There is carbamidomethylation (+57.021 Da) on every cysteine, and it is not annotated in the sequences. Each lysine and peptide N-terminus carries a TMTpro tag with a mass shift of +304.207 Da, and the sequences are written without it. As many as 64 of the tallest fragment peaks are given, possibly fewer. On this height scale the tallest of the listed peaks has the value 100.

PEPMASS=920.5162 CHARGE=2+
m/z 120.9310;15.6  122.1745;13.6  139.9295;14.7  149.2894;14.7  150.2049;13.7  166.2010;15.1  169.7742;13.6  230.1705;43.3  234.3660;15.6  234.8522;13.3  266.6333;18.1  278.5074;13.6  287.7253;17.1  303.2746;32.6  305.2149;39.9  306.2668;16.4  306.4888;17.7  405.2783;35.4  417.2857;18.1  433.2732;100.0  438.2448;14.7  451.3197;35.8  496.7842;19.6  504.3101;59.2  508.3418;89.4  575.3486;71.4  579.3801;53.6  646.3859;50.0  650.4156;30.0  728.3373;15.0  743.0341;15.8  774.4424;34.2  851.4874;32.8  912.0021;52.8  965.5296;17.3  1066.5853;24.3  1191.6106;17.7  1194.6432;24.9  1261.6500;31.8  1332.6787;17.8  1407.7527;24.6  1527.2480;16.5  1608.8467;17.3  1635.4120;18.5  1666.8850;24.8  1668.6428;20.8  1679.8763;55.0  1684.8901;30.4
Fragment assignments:
  451.3197 y1+ +K
  508.3418 y2+ +G
  579.3801 y3+ +A
  650.4156 y4+ +A
  851.4874 y6+ +SN
  965.5296 y7+ +N
  1066.5853 y8+ +T
  1194.6432 y9+ +Q
  1407.7527 y12+ +AAA
  433.2732 b1+ +Q
  504.3101 b2+ +A
  575.3486 b3+ +A
  646.3859 b4+ +A
  774.4424 b5+ +Q
  1261.6500 b10+
  1332.6787 b11+ +A
  405.2783 a1+
  912.0021 parent-NH3++
  305.2149 cleaved tag
Putative peptide: QAAAQTNSNAAGK
Estimated confidence: 99%
PTMs: only the fixed ones; Calculated mass: 1839.0096 Da; Cleavages seen: 11 of 12; Measured neutral mass: 1839.018 Da; Stretches of unproven order: S8-N9

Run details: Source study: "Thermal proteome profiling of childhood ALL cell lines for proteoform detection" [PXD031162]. Source organism: Homo sapiens. Protein digestion was performed with trypsin. Mass spectrometer: Q Exactive HF. Fragmentation method: HCD.